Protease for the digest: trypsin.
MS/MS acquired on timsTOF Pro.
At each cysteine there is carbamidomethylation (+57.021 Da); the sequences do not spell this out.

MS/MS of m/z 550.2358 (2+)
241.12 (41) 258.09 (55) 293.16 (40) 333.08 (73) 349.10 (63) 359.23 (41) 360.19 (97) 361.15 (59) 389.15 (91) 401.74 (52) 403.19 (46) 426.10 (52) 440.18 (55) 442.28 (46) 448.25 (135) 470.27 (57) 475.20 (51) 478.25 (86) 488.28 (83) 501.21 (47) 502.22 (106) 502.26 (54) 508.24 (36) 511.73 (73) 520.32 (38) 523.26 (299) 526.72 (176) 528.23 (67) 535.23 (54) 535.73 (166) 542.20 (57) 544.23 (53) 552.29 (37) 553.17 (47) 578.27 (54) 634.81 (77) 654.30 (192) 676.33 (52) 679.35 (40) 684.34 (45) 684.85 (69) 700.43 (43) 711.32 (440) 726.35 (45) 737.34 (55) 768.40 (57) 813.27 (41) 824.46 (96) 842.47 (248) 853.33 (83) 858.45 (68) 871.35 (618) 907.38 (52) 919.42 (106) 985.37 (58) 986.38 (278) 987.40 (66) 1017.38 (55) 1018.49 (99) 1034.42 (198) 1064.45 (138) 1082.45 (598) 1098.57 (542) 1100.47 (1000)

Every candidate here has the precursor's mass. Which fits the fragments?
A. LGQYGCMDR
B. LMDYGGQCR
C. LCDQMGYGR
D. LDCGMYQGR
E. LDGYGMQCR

D: LDCGMYQGR. The number of matched b and y ions is 1 for A, 1 for B, 3 for C, 7 for D and 2 for E.

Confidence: high
Labelled peaks: 871.35 y7; 711.32 y6; 523.26 y4; 986.38 y8; 654.30 y5; 360.19 y3; 389.15 b3; 333.08 internal-DCG; 349.10 internal-CGM; 361.15 a3